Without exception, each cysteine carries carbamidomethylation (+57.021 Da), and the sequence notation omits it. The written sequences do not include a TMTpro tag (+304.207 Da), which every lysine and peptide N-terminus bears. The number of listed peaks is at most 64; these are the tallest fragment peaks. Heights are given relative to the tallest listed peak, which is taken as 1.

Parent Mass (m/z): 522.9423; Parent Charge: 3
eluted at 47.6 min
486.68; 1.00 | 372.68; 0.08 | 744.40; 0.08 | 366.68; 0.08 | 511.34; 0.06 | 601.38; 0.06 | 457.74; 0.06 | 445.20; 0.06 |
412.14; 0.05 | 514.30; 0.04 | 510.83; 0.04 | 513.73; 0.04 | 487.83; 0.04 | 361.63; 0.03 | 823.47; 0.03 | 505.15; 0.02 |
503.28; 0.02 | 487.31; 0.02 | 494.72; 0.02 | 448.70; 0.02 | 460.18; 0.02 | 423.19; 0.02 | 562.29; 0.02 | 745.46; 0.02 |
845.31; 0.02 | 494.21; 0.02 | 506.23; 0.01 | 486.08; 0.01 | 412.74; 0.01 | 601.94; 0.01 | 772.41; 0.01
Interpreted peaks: y6 = 744.40, y6^2+ = 372.68, y8^2+ +CT = 503.28, b5 = 823.47, b5^2+ = 412.14, b2-H2O = 445.20, y6 M+1 = 745.46
Top hit: GTVCTPETIER (strong)
Modified residues: only the fixed ones; Monoisotopic mass: 1565.8044 Da; Precursor mass error: +0.4 ppm; Backbone bonds with an ion: 2 of 10; Source protein: Monomeric sarcosine oxidase (soxA, A0A291Q364); Protein positions: 274-284; Measured neutral mass: 1565.805 Da

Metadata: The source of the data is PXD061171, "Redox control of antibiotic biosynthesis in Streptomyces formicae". The analysed material came from Streptomyces formicae. Sample details: material: whole-cell biomass; medium: SFM agar; time: 5 days growth. The proteins had been digested by trypsin. The spectra come from Orbitrap Eclipse, and fragmentation was by CID. MS2 resolution: low (0.5 m/z tolerance).